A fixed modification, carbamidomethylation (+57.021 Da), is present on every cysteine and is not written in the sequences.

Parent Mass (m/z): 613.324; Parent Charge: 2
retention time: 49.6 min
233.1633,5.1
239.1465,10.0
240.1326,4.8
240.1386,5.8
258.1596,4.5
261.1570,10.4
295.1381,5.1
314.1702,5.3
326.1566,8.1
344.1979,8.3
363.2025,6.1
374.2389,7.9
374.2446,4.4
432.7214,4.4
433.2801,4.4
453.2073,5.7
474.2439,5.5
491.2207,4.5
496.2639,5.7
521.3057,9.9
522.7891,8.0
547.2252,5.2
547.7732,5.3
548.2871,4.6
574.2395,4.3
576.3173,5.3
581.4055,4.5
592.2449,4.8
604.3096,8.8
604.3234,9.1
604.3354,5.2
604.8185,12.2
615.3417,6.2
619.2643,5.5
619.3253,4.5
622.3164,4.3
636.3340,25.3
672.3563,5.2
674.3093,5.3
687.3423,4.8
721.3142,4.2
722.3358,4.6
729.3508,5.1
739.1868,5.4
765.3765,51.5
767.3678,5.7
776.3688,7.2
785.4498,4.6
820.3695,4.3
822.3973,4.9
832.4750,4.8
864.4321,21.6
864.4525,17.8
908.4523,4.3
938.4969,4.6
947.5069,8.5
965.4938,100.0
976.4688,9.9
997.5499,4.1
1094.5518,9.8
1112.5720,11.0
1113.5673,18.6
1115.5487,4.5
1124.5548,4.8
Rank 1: IFTVEDFVQK - confident
Mods: none
Elemental formula: C58H88N12O17
Calculated mass: 1224.6390 Da
Cleavages seen: 7 of 9
Residues the ladder does not order: V8-K10
What each peak is: 965.4938 y8; 765.3765 y6; 636.3340 y5; 864.4525 y7; 604.8185 p-NH3^2+; 1112.5720 y9; 261.1570 b2; 521.3057 y4; 1094.5518 y9-H2O; 604.3234 p-H2O^2+; 344.1979 b3-H2O; 374.2389 y3; 474.2439 y8-H2O^2+; 547.7732 y9-H2O^2+; 233.1633 a2; 687.3423 b6-H2O; 432.7214 y7^2+

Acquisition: Source organism: Candidatus Lokiarchaeum ossiferum. Recorded for this sample: material: formaldehyde-crosslinked cell lysate; treatment: anti-Lokiactin antibody pull-down; extract: immunoprecipitation, on-bead digest. Enzyme used for proteolysis: trypsin. For these measurements the instrument was timsTOF HT.